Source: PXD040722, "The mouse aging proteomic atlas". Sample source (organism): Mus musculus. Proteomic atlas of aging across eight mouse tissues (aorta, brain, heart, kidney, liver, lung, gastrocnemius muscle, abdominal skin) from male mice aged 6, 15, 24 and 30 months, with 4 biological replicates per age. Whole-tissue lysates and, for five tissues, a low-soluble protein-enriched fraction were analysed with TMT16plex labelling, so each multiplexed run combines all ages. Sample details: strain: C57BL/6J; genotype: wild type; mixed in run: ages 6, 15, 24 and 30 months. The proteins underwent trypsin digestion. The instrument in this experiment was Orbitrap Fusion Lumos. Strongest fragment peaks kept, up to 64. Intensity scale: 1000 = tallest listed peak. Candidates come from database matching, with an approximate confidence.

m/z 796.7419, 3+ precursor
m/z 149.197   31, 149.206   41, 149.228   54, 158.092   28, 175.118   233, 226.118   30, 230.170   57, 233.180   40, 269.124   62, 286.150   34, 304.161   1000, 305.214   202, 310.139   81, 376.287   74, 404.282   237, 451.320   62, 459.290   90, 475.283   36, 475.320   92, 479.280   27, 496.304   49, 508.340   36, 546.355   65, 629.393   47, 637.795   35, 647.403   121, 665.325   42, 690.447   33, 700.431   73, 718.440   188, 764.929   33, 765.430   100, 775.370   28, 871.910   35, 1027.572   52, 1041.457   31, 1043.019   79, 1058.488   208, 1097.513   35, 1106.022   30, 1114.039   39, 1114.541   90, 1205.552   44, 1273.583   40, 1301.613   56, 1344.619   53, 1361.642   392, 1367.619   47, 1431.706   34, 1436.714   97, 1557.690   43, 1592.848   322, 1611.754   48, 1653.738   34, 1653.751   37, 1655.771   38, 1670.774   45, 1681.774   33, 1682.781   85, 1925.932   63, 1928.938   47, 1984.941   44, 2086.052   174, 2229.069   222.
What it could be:
  (+304.21)-VAATAPPDAPNREEVFDER - 0.99
Modified residues: a TMTpro tag on the N-terminus | Elemental formula: C97[13C]7H163N27[15N]2O35 | Calculated mass: 2387.2042 Da | Mass error: -0.1 ppm | Matched intensity: 54% | Bond coverage: 9 of 18 | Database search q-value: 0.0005 | Taxon: Mus musculus | Precursor neutral mass: 2387.204 Da
Interpreted peaks:
- y(1)-NH3, 158.092
- y(1), 175.118
- y(2)-H2O, 286.150
- y(2), 304.161
- tag ion, 305.214
- int PPD, 310.139
- a(1), 376.287
- b(1), 404.282
- b(2), 475.320
- b(3), 546.355
- b(4)-H2O, 629.393
- b(4), 647.403
- y(5), 665.325
- a(5), 690.447
- b(5)-H2O, 700.431
- b(5), 718.440
- b(8), 1027.572
- y(10)-NH3, 1273.583
- y(11)-NH3, 1344.619
- y(11), 1361.642
- y(14)-NH3, 1653.751
- y(14), 1670.774
- y(18), 1984.941